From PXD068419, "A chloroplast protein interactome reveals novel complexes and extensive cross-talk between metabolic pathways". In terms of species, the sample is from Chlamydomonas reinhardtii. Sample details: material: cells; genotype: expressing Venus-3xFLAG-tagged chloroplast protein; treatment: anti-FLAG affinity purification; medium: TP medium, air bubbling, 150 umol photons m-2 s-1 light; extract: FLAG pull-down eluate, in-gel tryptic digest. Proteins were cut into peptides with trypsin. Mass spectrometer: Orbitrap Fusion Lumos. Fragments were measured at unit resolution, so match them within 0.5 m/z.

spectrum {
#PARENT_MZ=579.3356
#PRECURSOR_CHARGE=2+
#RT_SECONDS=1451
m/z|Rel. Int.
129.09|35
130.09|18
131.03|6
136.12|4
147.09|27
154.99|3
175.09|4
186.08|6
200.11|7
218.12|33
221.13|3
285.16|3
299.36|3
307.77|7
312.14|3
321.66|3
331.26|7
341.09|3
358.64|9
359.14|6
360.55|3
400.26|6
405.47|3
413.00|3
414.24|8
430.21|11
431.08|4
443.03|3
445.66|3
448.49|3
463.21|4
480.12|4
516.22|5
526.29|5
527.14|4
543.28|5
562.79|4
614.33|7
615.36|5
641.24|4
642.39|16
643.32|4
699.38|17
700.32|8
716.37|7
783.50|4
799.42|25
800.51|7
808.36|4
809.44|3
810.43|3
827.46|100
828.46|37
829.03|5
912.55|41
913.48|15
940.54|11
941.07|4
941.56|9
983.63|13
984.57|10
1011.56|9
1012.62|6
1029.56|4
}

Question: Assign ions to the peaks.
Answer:
- b8+, 827.46
- a9+, 912.55
- b8+ isotope, 828.46
- y1-H2O+, 129.09
- y2+, 218.12
- y1+, 147.09
- a8+, 799.42
- b7+, 699.38
- b6+, 642.39
- a10+, 983.63
- b9+, 940.54
- b4+, 430.21
- b10+, 1011.56
- b8++, 414.24
- b7+ isotope, 700.32
- y3+, 331.26
- a6+, 614.33
- y2-H2O+, 200.11
- b10+ isotope, 1012.62
- y5+, 516.22
- b5+, 543.28
- b5-NH3+, 526.29
- b6+ isotope, 643.32
- b4+ isotope, 431.08
- b8-NH3+, 810.43

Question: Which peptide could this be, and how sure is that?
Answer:
* TGDRLVGQIAK (near certain)

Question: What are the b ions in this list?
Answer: b4, b5, b6, b7, b8, b9 and b10.

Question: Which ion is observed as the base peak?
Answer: That peak, m/z 827.46, is b8+: the first 8 residues (TGDRLVGQ), charge 1+.